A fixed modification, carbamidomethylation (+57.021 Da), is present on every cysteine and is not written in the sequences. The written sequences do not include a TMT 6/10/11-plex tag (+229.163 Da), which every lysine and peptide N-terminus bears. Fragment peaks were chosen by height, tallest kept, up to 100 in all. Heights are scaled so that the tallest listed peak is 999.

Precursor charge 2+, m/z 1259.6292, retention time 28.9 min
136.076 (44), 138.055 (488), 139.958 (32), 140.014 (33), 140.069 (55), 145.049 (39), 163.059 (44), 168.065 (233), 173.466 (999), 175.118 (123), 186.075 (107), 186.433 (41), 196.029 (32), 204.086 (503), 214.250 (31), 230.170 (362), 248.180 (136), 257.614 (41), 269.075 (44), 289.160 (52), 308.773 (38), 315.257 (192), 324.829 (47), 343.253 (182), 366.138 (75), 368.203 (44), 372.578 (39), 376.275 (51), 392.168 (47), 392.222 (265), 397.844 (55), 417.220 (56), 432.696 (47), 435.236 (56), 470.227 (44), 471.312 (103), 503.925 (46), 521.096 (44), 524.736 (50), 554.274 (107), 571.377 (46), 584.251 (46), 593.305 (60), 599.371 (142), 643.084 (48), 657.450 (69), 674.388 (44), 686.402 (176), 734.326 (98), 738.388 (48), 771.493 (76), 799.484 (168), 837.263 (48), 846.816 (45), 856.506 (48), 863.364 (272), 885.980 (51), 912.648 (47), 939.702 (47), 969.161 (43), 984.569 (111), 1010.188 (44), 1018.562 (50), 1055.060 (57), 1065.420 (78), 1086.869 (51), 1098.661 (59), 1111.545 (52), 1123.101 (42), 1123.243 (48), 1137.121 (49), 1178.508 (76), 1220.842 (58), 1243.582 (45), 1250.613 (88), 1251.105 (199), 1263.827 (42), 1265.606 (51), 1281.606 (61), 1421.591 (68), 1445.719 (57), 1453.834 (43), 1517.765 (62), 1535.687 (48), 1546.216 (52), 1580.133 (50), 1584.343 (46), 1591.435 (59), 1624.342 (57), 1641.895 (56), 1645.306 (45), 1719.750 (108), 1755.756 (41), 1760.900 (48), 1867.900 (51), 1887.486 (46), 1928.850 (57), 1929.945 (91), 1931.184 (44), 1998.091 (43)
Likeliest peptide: IQQSIGQLNELSDEMGEQNR
ID confidence: very likely
Modifications: only the fixed ones
Calculated mass: 2517.2332 Da
Error: +4.2 ppm
Taxon: Chaetomium thermophilum
Neutral mass: 2517.244 Da
Order taken from the database: N9-E10, S12-D13, M15-E17
What each peak is: 175.118 is y1 | 289.160 is y2 | 417.220 is y3 | 734.326 is y6 | 863.364 is y7 | 1065.420 is y9 | 1178.508 is y10 | 1421.591 is y12 | 1719.750 is y15 | 343.253 is b1 | 471.312 is b2 | 599.371 is b3 | 686.402 is b4 | 799.484 is b5 | 856.506 is b6 | 984.569 is b7 | 315.257 is a1 | 571.377 is a3 | 771.493 is a5 | 1250.613 is parent-H2O^2 | 1251.105 is parent-NH3^2 | 230.170 is tag ion

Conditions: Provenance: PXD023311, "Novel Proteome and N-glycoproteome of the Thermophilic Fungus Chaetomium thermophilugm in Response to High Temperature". The origin of the sample is Thermochaetoides thermophila. Conditions of this sample: strain: CGMCC 3.17990; material: mycelium; medium: CCM medium; time: 3 days growth; temperature: 30, 50 and 55 °C mixed in one TMT set; fraction: 8. Digestion protease: trypsin. Acquisition details: instrument Q Exactive Plus, fragmentation HCD.